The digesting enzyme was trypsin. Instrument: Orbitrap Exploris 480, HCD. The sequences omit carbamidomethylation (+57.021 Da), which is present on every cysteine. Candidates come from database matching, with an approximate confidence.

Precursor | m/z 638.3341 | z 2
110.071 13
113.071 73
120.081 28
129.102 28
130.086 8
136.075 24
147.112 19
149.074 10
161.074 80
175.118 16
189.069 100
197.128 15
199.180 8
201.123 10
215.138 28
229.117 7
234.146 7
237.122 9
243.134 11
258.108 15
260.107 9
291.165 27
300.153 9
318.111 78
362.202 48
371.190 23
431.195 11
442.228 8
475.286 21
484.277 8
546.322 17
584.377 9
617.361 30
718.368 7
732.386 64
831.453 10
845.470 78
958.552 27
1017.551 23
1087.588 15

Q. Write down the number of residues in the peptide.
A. Number of residues: 13.

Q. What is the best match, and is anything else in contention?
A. GMEILDAAIAGSK - confident

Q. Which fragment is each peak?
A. [(129.102, "y1-H2O"), (130.086, "y1-NH3"), (147.112, "y1"), (161.074, "a2"), (189.069, "b2"), (201.123, "internal LD-CO"), (215.138, "internal EI-CO"), (229.117, "internal LD"), (234.146, "y2"), (243.134, "internal EI"), (258.108, "internal DAA"), (291.165, "y3"), (300.153, "internal LDA"), (318.111, "b3"), (362.202, "y4"), (371.190, "internal LDAA"), (431.195, "b4"), (475.286, "y5"), (546.322, "y6"), (617.361, "y7"), (732.386, "y8"), (845.470, "y9"), (958.552, "y10"), (1087.588, "y11")]